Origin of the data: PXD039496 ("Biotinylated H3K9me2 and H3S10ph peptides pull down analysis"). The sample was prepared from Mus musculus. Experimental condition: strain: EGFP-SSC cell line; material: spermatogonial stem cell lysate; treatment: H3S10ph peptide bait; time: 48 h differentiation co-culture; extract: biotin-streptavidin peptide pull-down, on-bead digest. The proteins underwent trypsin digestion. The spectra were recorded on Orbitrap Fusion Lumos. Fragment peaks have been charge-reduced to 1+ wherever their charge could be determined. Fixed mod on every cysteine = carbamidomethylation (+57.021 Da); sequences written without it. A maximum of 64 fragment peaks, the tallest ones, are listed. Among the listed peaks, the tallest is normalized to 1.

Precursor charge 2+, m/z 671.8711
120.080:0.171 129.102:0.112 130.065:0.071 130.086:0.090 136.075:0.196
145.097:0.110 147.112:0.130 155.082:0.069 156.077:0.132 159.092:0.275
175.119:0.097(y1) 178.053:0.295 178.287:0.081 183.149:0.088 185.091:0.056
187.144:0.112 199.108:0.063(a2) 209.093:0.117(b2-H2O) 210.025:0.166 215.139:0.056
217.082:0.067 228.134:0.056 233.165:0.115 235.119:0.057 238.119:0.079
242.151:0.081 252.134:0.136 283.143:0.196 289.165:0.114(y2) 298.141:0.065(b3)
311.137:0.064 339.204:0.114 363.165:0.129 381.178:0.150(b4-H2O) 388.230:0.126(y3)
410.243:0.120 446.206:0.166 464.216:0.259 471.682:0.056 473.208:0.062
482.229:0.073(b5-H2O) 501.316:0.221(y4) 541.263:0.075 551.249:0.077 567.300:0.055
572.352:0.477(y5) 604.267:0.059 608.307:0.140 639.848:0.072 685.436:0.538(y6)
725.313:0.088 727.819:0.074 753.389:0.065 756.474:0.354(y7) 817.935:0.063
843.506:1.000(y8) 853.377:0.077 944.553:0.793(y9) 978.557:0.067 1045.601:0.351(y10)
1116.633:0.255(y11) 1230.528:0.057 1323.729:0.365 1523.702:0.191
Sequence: EPATTSALALVNR
How sure: confident
Also possible: n/a
Mods: none
Elemental formula: C57H99N17O20
Theoretical neutral mass: 1341.7252 Da
Precursor error: +1.8 ppm
Share of listed intensity explained: 47%
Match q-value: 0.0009
Protein match: Aurora kinase B (Aurkb, O70126)
Position in protein: 32-44
Organism: Mus musculus
Neutral mass: 1341.728 Da